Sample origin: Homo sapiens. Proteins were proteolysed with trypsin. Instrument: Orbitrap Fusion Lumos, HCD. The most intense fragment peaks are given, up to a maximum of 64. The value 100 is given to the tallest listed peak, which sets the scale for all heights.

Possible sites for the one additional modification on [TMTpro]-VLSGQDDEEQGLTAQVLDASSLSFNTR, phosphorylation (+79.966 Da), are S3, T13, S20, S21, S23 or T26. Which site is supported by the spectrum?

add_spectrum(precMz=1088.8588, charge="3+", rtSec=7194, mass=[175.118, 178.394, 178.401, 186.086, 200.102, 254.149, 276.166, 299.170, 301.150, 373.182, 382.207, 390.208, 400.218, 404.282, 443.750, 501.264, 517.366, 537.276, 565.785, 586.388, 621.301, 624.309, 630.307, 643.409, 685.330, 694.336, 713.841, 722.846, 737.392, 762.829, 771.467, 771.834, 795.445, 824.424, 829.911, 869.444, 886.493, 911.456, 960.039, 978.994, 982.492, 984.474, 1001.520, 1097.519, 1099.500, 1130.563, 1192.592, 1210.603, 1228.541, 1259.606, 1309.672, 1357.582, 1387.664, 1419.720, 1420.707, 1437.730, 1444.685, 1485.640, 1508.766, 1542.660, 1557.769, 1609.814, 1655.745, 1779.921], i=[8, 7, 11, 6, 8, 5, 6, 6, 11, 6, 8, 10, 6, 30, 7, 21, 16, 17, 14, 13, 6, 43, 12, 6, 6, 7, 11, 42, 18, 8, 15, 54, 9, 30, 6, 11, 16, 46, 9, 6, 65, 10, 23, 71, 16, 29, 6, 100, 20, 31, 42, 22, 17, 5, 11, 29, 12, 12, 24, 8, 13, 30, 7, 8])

On the basis of b8+ at 1228.541, b9+ at 1357.582 and y15+ at 1609.814, the site that fits is S3, not T13. Agreement with y9+ at 982.492, y10+ at 1097.519 and y11+ at 1210.603 is found for S3 but not for S20. Fits S3, not S21: y9+ at 982.492, y10+ at 1097.519 and y11+ at 1210.603. Result: site S3, [TMTpro]-VLS[Phospho]GQDDEEQGLTAQVLDASSLSFNTR.

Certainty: 99%
Peak annotations: 175.12: y1+, 276.17: y2+, 390.21: y3+, 537.28: y4+, 624.31: y5+, 737.39: y6+, 824.42: y7+, 911.46: y8+, 982.49: y9+, 1097.52: y10+, 1210.60: y11+, 1309.67: y12+, 1437.73: y13+, 1508.77: y14+, 1609.81: y15+, 1779.92: y17+, 404.28: b1+, 517.37: b2+, 869.44: b5+, 984.47: b6+, 1099.50: b7+, 1228.54: b8+, 1357.58: b9+, 1485.64: b10+, 1542.66: b11+, 1655.75: b12+, 373.18: y3-NH3+, 1192.59: y11-H2O+, 1419.72: y13-H2O+, 1420.71: y13-NH3+, 586.39: b3-H3PO4+, 643.41: b4-H3PO4+, 771.47: b5-H3PO4+, 886.49: b6-H3PO4+, 1001.52: b7-H3PO4+, 1130.56: b8-H3PO4+, 1259.61: b9-H3PO4+, 1387.66: b10-H3PO4+, 1444.69: b11-H3PO4+, 1557.77: b12-H3PO4+, 186.09: int(GQ), 200.10: int(AQ), 299.17: int(QGL), 301.15: int(TAQ), 400.22: int(QGLT)